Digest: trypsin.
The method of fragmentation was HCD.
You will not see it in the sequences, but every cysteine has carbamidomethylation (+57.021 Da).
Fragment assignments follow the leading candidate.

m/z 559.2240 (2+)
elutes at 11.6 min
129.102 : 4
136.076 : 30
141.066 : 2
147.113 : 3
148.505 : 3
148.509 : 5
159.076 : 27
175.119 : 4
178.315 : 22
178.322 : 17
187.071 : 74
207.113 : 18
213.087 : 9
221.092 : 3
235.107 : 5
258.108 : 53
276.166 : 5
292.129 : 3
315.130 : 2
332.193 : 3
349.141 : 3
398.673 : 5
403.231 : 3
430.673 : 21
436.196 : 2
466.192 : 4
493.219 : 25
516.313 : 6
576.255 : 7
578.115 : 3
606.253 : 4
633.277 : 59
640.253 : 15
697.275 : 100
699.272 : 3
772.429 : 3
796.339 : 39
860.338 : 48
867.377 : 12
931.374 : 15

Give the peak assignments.
175.119 y1 | 276.166 y2 | 436.196 y3 | 493.219 y4 | 640.253 y5 | 697.275 y6 | 349.141 y6++ | 860.338 y7 | 430.673 y7++ | 931.374 y8 | 466.192 y8++ | 187.071 b2 | 258.108 b3 | 576.255 y5-CH4SO | 633.277 y6-CH4SO | 796.339 y7-CH4SO | 398.673 y7-CH4SO++ | 867.377 y8-CH4SO | 159.076 a2 | 207.113 int AY-CO | 221.092 int YG | 235.107 int AY | 292.129 int AYG | 136.076 immonium Y

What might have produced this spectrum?
DAAYGM(+15.99)GCTR [0.99]

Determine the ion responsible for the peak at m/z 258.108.
Peak at m/z 258.108, assigned b3: the first 3 residues (DAA), charge 1+.

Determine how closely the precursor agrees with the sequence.
Using the theoretical m/z of 559.2237, one obtains an error of +0.6 ppm.

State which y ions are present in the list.
y1, y2, y3, y4, y5, y6, y7 and y8.

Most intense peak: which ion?
At m/z 697.275: y6, corresponding to the last 6 residues (GMGCTR), charge 1+.